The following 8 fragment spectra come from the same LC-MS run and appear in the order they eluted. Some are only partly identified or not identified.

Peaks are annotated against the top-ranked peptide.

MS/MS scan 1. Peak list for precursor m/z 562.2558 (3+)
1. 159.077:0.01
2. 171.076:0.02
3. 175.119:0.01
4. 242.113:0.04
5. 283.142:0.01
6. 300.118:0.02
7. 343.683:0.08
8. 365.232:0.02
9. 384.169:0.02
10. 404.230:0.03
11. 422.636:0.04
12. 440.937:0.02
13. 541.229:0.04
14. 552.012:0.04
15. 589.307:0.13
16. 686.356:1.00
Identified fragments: y1 +R = 175.12, y4 +TGA = 404.23, y6 +GQ = 589.31, y7 +P = 686.36, y7(2+) = 343.68, b3 +GEP[Oxidation] = 300.12, b6 +GAP[Oxidation] = 541.23, a2 = 159.08, internal P[Oxidation]G = 171.08, internal P[Oxidation]GA = 242.11, internal PGQ = 283.14
Proposed peptide: GEP[Oxidation]GAP[Oxidation]GENGTPGQTGAR
Confidence: 0.35

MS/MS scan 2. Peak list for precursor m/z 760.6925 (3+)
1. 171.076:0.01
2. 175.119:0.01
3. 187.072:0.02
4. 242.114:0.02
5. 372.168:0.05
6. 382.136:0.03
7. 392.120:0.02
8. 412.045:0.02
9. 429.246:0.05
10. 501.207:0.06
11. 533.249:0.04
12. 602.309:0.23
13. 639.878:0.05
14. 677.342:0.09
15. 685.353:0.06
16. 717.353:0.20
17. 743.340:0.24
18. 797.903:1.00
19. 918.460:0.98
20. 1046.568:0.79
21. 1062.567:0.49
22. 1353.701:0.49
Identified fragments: y5 = 429.25, y12 = 1046.57, y15 +P[Oxidation]GH = 1353.70, y15(2+) = 677.34, y18(2+) +P[Oxidation]GA = 797.90, y21(2+) +P[Oxidation]GA = 918.46, b2 +GE = 187.07, internal P[Oxidation]G = 171.08, internal P[Oxidation]GA = 242.11
Proposed peptide: GENGSP[Oxidation]GAP[Oxidation]GAP[Oxidation]GHP[Oxidation]GPPGPVGPAGK
Confidence: 0.15
Lower-ranked matches: GENGSP[Oxidation]GAP[Oxidation]GAP[Oxidation]GHPGPP[Oxidation]GPVGPAGK - 0.15; GENGSP[Oxidation]GAP[Oxidation]GAPGHP[Oxidation]GPP[Oxidation]GPVGPAGK - 0.10

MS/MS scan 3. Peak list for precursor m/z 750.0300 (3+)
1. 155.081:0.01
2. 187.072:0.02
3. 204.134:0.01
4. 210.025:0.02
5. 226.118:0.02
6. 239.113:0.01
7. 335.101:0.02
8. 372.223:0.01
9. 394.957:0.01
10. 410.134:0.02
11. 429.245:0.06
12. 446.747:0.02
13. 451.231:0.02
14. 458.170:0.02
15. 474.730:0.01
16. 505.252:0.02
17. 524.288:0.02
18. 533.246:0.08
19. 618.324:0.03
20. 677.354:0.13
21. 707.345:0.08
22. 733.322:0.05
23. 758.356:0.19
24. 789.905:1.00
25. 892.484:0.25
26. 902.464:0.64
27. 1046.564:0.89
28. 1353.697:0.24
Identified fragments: y2 +GK = 204.13, y4 +PA = 372.22, y5 +G = 429.25, y10 = 892.48, y10(2+) = 446.75, y12 +PG = 1046.56, y15 +P[Oxidation]GH = 1353.70, y15(2+) = 677.35, y18(2+) +PGA = 789.91, y21(2+) +PGA = 902.46, b2 +GE = 187.07, internal PG = 155.08, internal PGA = 226.12, internal PGAPGA = 451.23, internal PGAP[Oxidation]GH = 533.25
Proposed peptide: GENGSPGAPGAP[Oxidation]GHPGPP[Oxidation]GPVGPAGK
Confidence: 0.35

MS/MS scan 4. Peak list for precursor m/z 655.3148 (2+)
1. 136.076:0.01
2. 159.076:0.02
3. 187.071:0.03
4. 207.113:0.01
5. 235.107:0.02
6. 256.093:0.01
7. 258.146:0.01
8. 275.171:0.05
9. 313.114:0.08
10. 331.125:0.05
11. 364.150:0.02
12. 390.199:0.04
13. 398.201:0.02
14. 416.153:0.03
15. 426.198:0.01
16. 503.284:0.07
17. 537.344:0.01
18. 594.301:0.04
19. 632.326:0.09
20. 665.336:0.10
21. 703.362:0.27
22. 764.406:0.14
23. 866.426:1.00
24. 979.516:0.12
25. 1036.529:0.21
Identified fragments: y3 +GAK = 275.17, y4 +D = 390.20, y5 +I = 503.28, y6 +E = 632.33, y7 +A = 703.36, y8 +Y = 866.43, y9 +I = 979.52, y10 +G = 1036.53, b2 +N[Deamidated]A = 187.07, b4 +SG = 331.13, y3-17 = 258.15, b3-18 = 256.09, b4-18 = 313.11, b5-18 = 426.20, a2 = 159.08, internal YA-28 = 207.11, internal YA = 235.11, internal YAE = 364.15, Y immonium = 136.08
Proposed peptide: N[Deamidated]ASGIYAEIDGAK
Confidence: 0.99
Modifications: deamidation on N1
Calculated mass: 1308.6198 Da
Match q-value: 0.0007
Species: Homo sapiens

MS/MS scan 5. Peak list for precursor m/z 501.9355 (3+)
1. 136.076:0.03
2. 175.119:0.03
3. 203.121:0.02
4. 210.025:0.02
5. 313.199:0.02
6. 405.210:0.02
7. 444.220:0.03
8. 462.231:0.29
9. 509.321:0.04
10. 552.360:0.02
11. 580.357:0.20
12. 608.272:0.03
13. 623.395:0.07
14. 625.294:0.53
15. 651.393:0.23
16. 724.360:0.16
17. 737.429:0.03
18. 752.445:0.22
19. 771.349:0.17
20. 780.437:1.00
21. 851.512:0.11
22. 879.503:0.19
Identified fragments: y1 +R = 175.12, y3 +TE = 405.21, y4 +G = 462.23, y5 +Y = 625.29, y6 +V = 724.36, b2 +[Carbamyl]-LR = 313.20, b4 +PV = 509.32, b5 +A = 580.36, b6 +A = 651.39, b7 +E = 780.44, b8 +V = 879.50, y4-18 = 444.22, y5-17 = 608.27, a5 = 552.36, a6 = 623.40, a7 = 752.45, a8 = 851.51, Y immonium = 136.08
Proposed peptide: [Carbamyl]-LRPVAAEVYGTER
Confidence: 0.80

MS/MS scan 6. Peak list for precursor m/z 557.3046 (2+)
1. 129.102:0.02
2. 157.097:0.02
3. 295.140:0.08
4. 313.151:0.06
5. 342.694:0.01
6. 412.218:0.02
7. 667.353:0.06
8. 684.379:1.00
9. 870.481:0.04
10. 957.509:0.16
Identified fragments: y6 = 684.38, y6(2+) = 342.69, y8 +SV = 870.48, y9 +S = 957.51, b1 +[Carbamyl]-I = 157.10, y6-17 = 667.35, b3-18 = 313.15, b4-18 = 412.22, a1 = 129.10
Proposed peptide: [Carbamyl]-ISSVPAINNR
Confidence: 0.40

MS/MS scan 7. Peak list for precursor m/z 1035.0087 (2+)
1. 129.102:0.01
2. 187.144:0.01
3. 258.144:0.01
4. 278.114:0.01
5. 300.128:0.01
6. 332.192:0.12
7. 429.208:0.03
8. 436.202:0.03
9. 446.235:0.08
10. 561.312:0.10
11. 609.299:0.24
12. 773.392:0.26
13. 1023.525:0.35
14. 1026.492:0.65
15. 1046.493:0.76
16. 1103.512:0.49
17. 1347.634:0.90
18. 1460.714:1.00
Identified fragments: y3 +GQK = 332.19, y4 +N = 446.24, y5 +Y = 609.30, y9 = 1023.53, b2 +[Carbamyl]-IT = 258.14, b4 +FR = 561.31, b6 +PD = 773.39, b9 +SAD = 1046.49, b10 +G = 1103.51, b12 +ML = 1347.63, b13 +L = 1460.71, y4-17 = 429.21, a1 = 129.10, parent-17(2+) = 1026.49, internal YN = 278.11, internal NGQ = 300.13
Proposed peptide: [Carbamyl]-ITFRPDSADGMLLYNGQK
Confidence: 0.80

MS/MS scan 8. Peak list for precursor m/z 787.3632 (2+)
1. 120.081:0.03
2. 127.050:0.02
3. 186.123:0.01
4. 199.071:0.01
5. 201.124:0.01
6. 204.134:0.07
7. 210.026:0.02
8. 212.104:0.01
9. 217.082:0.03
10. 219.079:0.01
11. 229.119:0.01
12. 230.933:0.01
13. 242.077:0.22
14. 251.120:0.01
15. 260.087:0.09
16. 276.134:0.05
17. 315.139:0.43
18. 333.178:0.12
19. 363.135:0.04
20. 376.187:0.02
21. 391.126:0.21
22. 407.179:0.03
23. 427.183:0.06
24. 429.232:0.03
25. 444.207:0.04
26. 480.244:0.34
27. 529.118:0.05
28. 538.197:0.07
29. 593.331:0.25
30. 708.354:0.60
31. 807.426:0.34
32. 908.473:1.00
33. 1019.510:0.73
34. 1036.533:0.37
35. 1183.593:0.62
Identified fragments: y2 +GK = 204.13, y3 +E = 333.18, y4 +F = 480.24, y5 +L = 593.33, y6 +D = 708.35, y7 +V = 807.43, y8 +T = 908.47, y9 +Q = 1036.53, y10 +F = 1183.59, b2 +[Carbamyl]-TD = 260.09, b3 +M = 391.13, b4 +F = 538.20, y2-18 = 186.12, y9-17 = 1019.51, b2-18 = 242.08, a3 = 363.14, internal TV = 201.12, internal DL = 229.12, internal FQ = 276.13, internal DLF = 376.19, internal TVDL = 429.23, internal QTVD = 444.21, F immonium = 120.08
Proposed peptide: [Carbamyl]-TDMFQTVDLFEGK
Confidence: 0.90
Modifications: carbamylation on the N-terminus
Calculated mass: 1572.7130 Da
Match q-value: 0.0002
Species: Homo sapiens

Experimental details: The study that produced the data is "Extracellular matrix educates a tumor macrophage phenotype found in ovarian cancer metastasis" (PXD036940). Sample organism: Homo sapiens. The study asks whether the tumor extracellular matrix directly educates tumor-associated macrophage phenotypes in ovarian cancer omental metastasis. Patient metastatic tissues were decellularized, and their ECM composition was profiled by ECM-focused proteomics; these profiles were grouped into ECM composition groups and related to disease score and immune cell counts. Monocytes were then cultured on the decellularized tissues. Sample conditions: clinical group: ovarian cancer metastasis; extract: ECM enrichment, urea solubilization, trypsin digest. Proteins were subjected to digestion with trypsin. Mass spectrometer: Q Exactive.